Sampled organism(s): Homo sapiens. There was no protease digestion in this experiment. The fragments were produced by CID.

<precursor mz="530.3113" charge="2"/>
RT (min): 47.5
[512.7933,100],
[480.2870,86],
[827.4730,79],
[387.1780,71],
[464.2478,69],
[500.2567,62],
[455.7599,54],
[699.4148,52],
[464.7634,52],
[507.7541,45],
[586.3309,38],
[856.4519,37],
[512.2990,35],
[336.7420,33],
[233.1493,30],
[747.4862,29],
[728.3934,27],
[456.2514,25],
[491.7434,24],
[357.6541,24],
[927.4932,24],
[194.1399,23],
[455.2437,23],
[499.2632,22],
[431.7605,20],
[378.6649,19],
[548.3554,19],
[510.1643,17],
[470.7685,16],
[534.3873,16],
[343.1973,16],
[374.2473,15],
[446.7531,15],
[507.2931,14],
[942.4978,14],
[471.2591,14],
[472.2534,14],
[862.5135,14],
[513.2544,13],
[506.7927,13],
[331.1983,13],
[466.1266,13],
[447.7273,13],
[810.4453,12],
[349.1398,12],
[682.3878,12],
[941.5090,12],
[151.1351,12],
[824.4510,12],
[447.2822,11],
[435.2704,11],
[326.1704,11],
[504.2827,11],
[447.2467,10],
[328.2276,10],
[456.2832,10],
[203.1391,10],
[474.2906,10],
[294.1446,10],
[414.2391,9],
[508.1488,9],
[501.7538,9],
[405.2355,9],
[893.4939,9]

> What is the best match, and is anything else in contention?
- QRTSILQTL (0.99)

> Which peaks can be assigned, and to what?
233.1493: y2
343.1973: y3-H2O
405.2355: b7-H2O++
414.2391: b7++
455.7599: b8-H2O++
456.2514: b8-NH3++
456.2832: y4-H2O
464.7634: b8++
474.2906: y4
586.3309: b5
682.3878: b6-NH3
699.4148: b6
810.4453: b7-NH3
827.4730: b7

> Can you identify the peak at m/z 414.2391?
The m/z 414.2391 peak is b7++, meaning the first 7 residues (QRTSILQ), charge 2+.

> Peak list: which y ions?
y2 and y4.

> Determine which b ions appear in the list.
b5, b6, b7 and b8.

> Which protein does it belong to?
TNFAIP3-interacting protein 1 (TNIP1, Q15025), residues 203 to 211.